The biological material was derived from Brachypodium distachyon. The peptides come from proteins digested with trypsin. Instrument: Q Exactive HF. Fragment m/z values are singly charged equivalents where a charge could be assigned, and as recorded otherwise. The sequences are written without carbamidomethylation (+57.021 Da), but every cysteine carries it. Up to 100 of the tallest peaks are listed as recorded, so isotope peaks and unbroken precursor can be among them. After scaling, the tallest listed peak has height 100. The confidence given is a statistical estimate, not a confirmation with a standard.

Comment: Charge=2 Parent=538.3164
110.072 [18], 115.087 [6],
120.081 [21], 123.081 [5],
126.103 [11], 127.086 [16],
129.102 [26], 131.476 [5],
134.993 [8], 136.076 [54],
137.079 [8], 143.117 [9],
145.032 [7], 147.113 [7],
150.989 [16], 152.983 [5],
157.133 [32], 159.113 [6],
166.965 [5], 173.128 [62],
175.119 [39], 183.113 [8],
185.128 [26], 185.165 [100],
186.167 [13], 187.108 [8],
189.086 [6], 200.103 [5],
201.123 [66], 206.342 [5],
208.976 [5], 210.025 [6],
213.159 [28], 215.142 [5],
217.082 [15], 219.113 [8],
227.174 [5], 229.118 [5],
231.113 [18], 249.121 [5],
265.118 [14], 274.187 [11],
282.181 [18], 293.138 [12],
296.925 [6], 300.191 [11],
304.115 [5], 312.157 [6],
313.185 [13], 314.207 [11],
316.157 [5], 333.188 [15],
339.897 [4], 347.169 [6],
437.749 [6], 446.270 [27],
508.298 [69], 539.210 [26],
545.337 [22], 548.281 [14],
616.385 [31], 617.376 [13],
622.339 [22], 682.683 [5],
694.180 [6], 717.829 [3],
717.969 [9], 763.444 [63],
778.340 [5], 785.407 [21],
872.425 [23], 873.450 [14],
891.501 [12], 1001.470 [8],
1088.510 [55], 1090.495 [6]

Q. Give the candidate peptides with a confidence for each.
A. LAQFAVIASR, 99%

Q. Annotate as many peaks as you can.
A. {"763.444": "y7", "175.119": "y1", "157.133": "a2", "446.270": "y4", "185.128": "b2", "545.337": "y5", "120.081": "imm(F)", "333.188": "y3", "313.185": "b3", "891.501": "y8", "347.169": "internal AQF", "316.157": "y3-NH3"}